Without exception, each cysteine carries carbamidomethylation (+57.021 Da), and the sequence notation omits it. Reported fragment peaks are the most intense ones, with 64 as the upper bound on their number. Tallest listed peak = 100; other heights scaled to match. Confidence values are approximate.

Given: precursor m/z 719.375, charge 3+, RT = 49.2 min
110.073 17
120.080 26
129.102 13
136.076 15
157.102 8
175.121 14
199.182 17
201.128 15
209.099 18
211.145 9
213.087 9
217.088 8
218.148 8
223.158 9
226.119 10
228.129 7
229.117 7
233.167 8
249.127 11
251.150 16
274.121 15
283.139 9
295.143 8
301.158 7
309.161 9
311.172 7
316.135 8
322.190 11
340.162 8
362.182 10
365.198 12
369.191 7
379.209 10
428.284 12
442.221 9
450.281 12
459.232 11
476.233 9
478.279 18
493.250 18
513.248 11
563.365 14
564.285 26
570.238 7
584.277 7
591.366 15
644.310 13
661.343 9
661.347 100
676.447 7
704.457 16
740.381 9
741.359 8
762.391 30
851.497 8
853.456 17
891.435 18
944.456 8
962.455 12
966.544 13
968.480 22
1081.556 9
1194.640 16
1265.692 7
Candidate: LLGVAHLFDLDAETPANGFR
Confidence: high
Modifications: none
Calculated mass: 2155.1062 Da
Backbone bonds with an ion: 13 of 19
Taxon: Oryctolagus cuniculus
Observed mass: 2155.103 Da
Order not fixed by the main ion series: L1-H6, L10-D11
Fragment matches: [(110.073, "H immonium"), (120.080, "F immonium"), (175.121, "y1"), (199.182, "a2"), (283.139, "internal PAN"), (322.190, "y2"), (340.162, "internal PANG"), (362.182, "y3-17"), (379.209, "y3"), (476.233, "y4-17"), (493.250, "y4"), (513.248, "internal HLFD"), (563.365, "a6"), (564.285, "y5"), (591.366, "b6"), (644.310, "y6-17"), (661.343, "y6"), (676.447, "a7"), (704.457, "b7"), (762.391, "y7"), (851.497, "b8"), (891.435, "y8"), (944.456, "y9-18"), (962.455, "y9"), (966.544, "b9"), (1194.640, "b11"), (1265.692, "b12")]

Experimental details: Taxon: Oryctolagus cuniculus cuniculus. The study asks whether 18 generations of selection for daily growth in a paternal rabbit line changed seminal traits, seminal plasma and sperm proteome, and fertility, comparing two groups re-derived from vitrified embryos. This dataset is the spectral library for spermatozoon membrane proteins, built from a pool of all membrane samples. Proteins were cut into peptides with trypsin. Analysis was carried out on TripleTOF 5600.